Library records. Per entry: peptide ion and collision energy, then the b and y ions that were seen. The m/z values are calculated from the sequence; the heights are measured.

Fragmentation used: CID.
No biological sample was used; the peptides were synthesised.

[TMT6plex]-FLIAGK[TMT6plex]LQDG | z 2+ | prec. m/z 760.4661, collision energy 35
377.24 11 b1
490.32 16 b2
544.87 14 b6++
572.35 5 y9++
601.41 7 b7++
603.41 14 b3
665.44 22 b8++
674.44 12 b4
722.95 100 b9++
731.47 4 b5
789.47 2 y5
846.49 12 y6
917.53 18 y7
1030.61 12 y8
1143.69 9 y9

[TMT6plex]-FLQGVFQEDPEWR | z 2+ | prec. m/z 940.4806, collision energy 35
361.20 26 y2
377.24 4 b1
490.32 5 b2
587.29 92 y4
618.38 8 b3
675.40 5 b4
702.32 4 y5
774.47 11 b5
831.36 1 y6
921.54 5 b6
959.42 1 y7
1049.60 5 b7
1106.49 6 y8
1178.64 9 b8
1205.56 1 y9
1262.58 7 y10
1293.67 100 b9
1390.72 3 b10
1503.72 4 y12
1519.76 8 b11
1705.84 2 b12

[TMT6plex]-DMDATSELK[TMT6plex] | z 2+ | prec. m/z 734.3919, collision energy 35
345.20 18 b1
376.28 20 y1
476.24 8 b2
489.36 29 y2
591.26 100 b3
618.40 7 y3
662.30 13 b4
705.43 17 y4
763.35 10 b5
806.48 17 y5
850.38 5 b6
877.52 94 y6
979.42 28 b7
992.55 14 y7
1092.51 18 b8
1123.59 19 y8

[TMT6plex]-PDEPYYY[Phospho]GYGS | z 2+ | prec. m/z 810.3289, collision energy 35
326.13 4 y3
327.22 1 b1
383.16 6 y4
442.25 5 b2
571.29 13 b3
626.19 12 y5
668.35 4 b4
789.25 31 y6
831.41 12 b5
994.47 27 b6
1049.37 14 y8
1178.41 3 y9
1237.50 38 b7
1293.43 5 y10
1294.52 100 b8
1457.59 12 b9

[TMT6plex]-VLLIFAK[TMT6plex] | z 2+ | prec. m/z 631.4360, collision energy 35
329.24 49 b1
376.28 29 y1
442.32 61 b2
447.31 37 y2
467.32 3 y6++
555.41 89 b3
594.38 100 y3
668.49 62 b4
707.47 76 y4
815.56 26 b5
820.55 56 y5
886.60 15 b6
933.63 66 y6

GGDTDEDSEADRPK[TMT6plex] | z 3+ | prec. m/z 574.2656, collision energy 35
188.64 2 y1++
230.08 9 b3
237.17 3 y2++
315.22 13 y3++
331.12 12 b4
372.73 6 y4++
376.28 11 y1
408.25 23 y5++
446.15 13 b5
472.77 30 y6++
473.33 2 y2
516.29 49 y7++
573.80 1 y8++
624.73 8 b12++
629.43 10 y3
638.32 73 y9++
673.26 3 b13++
690.22 4 b7
695.84 100 y10++
744.46 2 y4
746.36 48 y11++
777.25 2 b8
803.87 9 y12++
815.49 1 y5
832.38 2 y13++
906.30 2 b9
1092.36 1 b11

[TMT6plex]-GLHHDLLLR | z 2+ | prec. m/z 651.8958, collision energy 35
287.19 10 b1
288.20 3 y2
337.70 2 b4++
383.73 2 y6++
395.21 13 b5++
400.28 10 b2
401.29 4 y3
451.76 23 b6++
452.26 12 y7++
508.30 18 b7++
508.80 16 y8++
514.37 100 y4
537.33 19 b3
564.84 9 b8++
629.40 13 y5
674.39 6 b4
766.46 16 y6
789.42 92 b5
902.50 6 b6
903.52 20 y7
1015.59 10 b7
1016.60 8 y8
1128.67 14 b8

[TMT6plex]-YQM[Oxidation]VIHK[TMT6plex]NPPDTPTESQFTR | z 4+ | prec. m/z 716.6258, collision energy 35
393.23 3 b1
423.24 6 y3
458.94 9 b7+++
483.24 25 y8++
496.95 72 b8+++
509.27 9 b6++
521.29 12 b2
529.30 31 b9+++
533.76 6 y9++
551.29 6 y4
561.65 6 b10+++
591.28 6 y10++
600.00 56 b11+++
616.32 3 y14+++
633.68 28 b12+++
638.33 28 y5
639.80 19 y11++
662.01 22 y15+++
666.03 9 b13+++
668.33 16 b3
687.90 88 b7++
699.70 16 y16+++
732.73 3 y17+++
742.73 16 b15+++
744.92 100 b8++
767.37 34 y6
771.74 6 b16+++
781.74 6 y18+++
793.45 6 b9++
814.42 6 b17+++
841.98 3 b10++
868.42 22 y7
880.48 19 b5
897.13 9 b19+++
899.49 16 b11++
923.98 28 y14++
950.01 9 b12++
965.47 38 y8
992.51 31 y15++
998.54 6 b13++
1017.54 3 b6
1049.05 3 y16++
1066.52 41 y9
1181.54 6 y10
1278.60 12 y11
1375.65 9 y12
1489.69 3 y13

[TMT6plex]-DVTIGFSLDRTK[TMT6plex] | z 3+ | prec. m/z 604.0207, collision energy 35
317.22 100 y3++
345.20 19 b1
374.73 3 y4++
376.28 41 y1
431.27 4 y5++
444.27 10 b2
477.32 36 y2
545.31 12 b3
548.32 4 y7++
576.83 26 y8++
633.42 13 y3
658.40 15 b4
667.37 18 b10++
715.42 24 b5
717.89 7 b11++
733.43 49 y11++
748.45 2 y4
862.49 11 b6
948.57 2 y6
949.52 8 b7
1062.60 2 b8
1152.66 2 y8
1177.63 26 b9

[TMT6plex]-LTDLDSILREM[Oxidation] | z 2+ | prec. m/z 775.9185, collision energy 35
343.25 10 b1
444.30 6 b2
451.20 2 y3
559.33 86 b3
564.28 2 y4
628.87 17 b9++
672.41 9 b4
677.37 1 y5
693.40 19 b10++
764.40 28 y6
787.44 100 b5
874.47 8 b6
879.42 5 y7
987.56 12 b7
992.51 45 y8
1100.64 11 b8
1107.54 4 y9
1208.58 11 y10

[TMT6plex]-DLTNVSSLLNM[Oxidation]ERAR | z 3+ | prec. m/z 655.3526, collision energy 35
458.28 20 b2
559.33 10 b3
673.37 100 b4
772.44 40 b5
810.43 20 y14++
859.47 40 b6
895.47 70 b14++
905.46 50 y7
946.50 40 b7
1059.59 20 b8
1172.67 10 b9

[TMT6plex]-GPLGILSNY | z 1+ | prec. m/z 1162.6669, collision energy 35
384.24 2 b2
496.24 2 y4
497.33 27 b3
554.35 74 b4
666.35 7 y6
667.43 100 b5
779.43 2 y7
780.52 100 b6
867.55 56 b7
876.48 20 y8
981.59 85 b8